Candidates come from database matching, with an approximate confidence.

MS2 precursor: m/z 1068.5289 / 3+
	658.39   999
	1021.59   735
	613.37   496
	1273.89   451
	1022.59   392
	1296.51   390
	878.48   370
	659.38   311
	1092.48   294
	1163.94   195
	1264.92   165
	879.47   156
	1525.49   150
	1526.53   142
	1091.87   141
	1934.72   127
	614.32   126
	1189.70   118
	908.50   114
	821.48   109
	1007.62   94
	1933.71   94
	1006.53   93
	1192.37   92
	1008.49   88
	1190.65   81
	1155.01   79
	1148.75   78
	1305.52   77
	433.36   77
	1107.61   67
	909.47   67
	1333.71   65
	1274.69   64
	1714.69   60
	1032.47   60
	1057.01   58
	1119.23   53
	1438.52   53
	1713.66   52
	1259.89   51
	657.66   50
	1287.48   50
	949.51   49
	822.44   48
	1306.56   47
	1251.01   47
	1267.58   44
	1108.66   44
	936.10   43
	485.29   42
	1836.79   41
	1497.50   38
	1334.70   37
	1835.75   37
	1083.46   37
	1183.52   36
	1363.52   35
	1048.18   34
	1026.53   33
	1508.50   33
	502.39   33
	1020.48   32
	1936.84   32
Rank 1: [TMT6plex]-GPTQPPTLPAGSGSNDETC[Carbamidomethyl]TGAGYPQGK[TMT6plex]
Match probability: 0.99
Other contenders: nothing close
Mods: a TMT 6/10/11-plex tag on the N-terminus, carbamidomethylation on C19 and a TMT 6/10/11-plex tag on K28 | Calculated monoisotopic mass: 3202.5607 Da | Precursor error: +1.3 ppm | Bonds covered: 15 of 27 | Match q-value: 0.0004 | Observed mass: 3202.565 Da
Fragment annotation: y2 = 433.36 | y4 = 658.39 | y5 = 821.48 | y6 = 878.48 | y7 = 949.51 | y8 = 1006.53 | y9 = 1107.61 | y10 = 1267.58 | y16(2+) = 936.10 | y20(2+) = 1092.48 | y21(2+) = 1148.75 | y24(2+) = 1296.51 | b3 = 485.29 | b4 = 613.37 | b7 = 908.50 | b8 = 1021.59 | b10 = 1189.70 | b12 = 1333.71 | b17 = 1835.75 | b18 = 1936.84 | b22(2+) = 1163.94 | b23(2+) = 1192.37 | b24(2+) = 1273.89 | b21-H2O(2+) = 1119.23 | b4+i = 614.32 | y4+i = 659.38 | y5+i = 822.44 | y6+i = 879.47 | b8+i = 1022.59 | y9+i = 1108.66 | b10+i = 1190.65 | b12+i = 1334.70 | b17+i = 1836.79

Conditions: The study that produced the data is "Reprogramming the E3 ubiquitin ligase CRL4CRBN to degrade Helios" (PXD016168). Organism: Homo sapiens. Recorded for this sample: run type: fraction series; strain: Jurkat; material: cells; health: T-cell acute lymphoblastic leukemia cell line; time: 4 hours; tmt channels: vehicle (DMSO) x3, ALV1 1 µM, ALV2 1 µM; fraction: 2. Digestion of the proteins employed trypsin. Measured on Orbitrap Fusion Lumos (CID). Low-resolution MS/MS; allow 0.5 m/z on fragment masses.